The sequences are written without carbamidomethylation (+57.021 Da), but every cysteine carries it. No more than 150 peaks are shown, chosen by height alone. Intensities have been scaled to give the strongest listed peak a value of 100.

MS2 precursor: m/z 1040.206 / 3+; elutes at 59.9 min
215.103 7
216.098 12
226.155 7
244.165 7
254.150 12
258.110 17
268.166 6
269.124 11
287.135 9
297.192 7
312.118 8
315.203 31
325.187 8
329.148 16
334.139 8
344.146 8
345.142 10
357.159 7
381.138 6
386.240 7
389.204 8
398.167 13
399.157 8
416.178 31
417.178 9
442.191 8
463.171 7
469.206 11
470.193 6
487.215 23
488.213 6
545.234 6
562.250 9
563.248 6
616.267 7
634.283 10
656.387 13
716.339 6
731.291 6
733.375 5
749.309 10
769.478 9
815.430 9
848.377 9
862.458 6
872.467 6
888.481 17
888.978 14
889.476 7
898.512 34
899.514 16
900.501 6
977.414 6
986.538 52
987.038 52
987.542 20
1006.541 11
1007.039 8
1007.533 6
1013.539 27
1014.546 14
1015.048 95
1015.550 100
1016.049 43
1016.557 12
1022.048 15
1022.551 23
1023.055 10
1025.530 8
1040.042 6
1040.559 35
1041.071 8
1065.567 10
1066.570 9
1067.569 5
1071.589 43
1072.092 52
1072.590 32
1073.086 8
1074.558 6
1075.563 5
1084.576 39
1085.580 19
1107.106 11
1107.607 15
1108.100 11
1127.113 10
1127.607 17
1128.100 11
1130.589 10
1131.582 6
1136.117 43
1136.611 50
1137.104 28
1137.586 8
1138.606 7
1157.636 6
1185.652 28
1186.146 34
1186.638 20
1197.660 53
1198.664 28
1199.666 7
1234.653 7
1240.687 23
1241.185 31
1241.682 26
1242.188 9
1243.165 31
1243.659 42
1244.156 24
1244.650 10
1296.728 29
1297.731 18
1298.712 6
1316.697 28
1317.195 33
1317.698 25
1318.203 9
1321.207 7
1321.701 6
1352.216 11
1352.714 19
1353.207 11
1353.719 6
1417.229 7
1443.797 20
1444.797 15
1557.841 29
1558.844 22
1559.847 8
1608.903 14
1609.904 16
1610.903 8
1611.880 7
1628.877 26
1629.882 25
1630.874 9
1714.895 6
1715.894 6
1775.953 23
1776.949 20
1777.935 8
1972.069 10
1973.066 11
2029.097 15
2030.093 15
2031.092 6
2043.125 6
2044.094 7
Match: ASQEAFDVELGPVFANFVLADEINRAPAK, probability 0.90
Formula: C141H216N36O44; Calculated monoisotopic mass: 3117.5771 Da; Matched intensity: 76%; Backbone bonds with an ion: 21 of 28; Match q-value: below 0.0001; Source protein: Probable transcriptional regulatory protein (FRAAL2159, Q0RNS8)
Matched peaks: 215.103 (internal-DV), 216.098 (internal-SQ), 254.150 (internal-GPV), 258.110 (internal-QE), 268.166 (internal-LGP), 269.124 (b3-H2O), 287.135 (b3), 297.192 (y3-H2O), 315.203 (y3), 329.148 (internal-QEA), 334.139 (internal-AFD), 344.146 (internal-DVE), 345.142 (internal-SQE), 386.240 (y4), 398.167 (b4-H2O), 416.178 (b4), 417.178 (b4 M+1), 469.206 (b5-H2O), 470.193 (b5-NH3), 487.215 (b5), 634.283 (b6), 656.387 (y6), 749.309 (b7), 848.377 (b8), 888.481 (y16^2), 888.978 (y16^2 M+1), 889.476 (y16^2 M+2), 898.512 (y8), 899.514 (y8 M+1), 977.414 (b9), 986.538 (y18^2), 987.038 (y18^2 M+1), 987.542 (y18^2 M+2), 1006.541 (y19-NH3^2), 1007.039 (y19-NH3^2 M+1), 1007.533 (y19-NH3^2 M+2), 1013.539 (y9), 1014.546 (y9 M+1), 1015.048 (y19^2), 1015.550 (y19^2 M+1), 1016.049 (y19^2 M+2), 1016.557 (y19^2 M+3), 1071.589 (y20^2), 1072.092 (y20^2 M+1), 1072.590 (y20^2 M+2), 1073.086 (y20^2 M+3), 1084.576 (y10), 1085.580 (y10 M+1), 1127.113 (y21-H2O^2), 1127.607 (y21-NH3^2), 1128.100 (y21-NH3^2 M+1), 1136.117 (y21^2), 1136.611 (y21^2 M+1), 1137.104 (y21^2 M+2), 1185.652 (y22^2), 1186.146 (y22^2 M+1), 1197.660 (y11), 1198.664 (y11 M+1), 1199.666 (y11 M+2), 1234.653 (y23-NH3^2), 1243.165 (y23^2), 1243.659 (y23^2 M+1), 1244.156 (y23^2 M+2), 1244.650 (y23^2 M+3), 1296.728 (y12), 1297.731 (y12 M+1), 1316.697 (y24^2), 1317.195 (y24^2 M+1), 1317.698 (y24^2 M+2), 1318.203 (y24^2 M+3), 1352.216 (y25^2), 1352.714 (y25^2 M+1), 1353.207 (y25^2 M+2), 1353.719 (y25^2 M+3), 1443.797 (y13), 1444.797 (y13 M+1), 1557.841 (y14), 1558.844 (y14 M+1), 1559.847 (y14 M+2), 1628.877 (y15), 1629.882 (y15 M+1), 1630.874 (y15 M+2), 1775.953 (y16), 1776.949 (y16 M+1), 1972.069 (y18), 1973.066 (y18 M+1), 2029.097 (y19), 2030.093 (y19 M+1), 2031.092 (y19 M+2)

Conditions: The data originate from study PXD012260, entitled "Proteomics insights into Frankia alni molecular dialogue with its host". The specimen is from Frankia alni ACN14a. Sample conditions: strain: ACN14a. Proteolysis: trypsin. Note that the instrument was Q Exactive.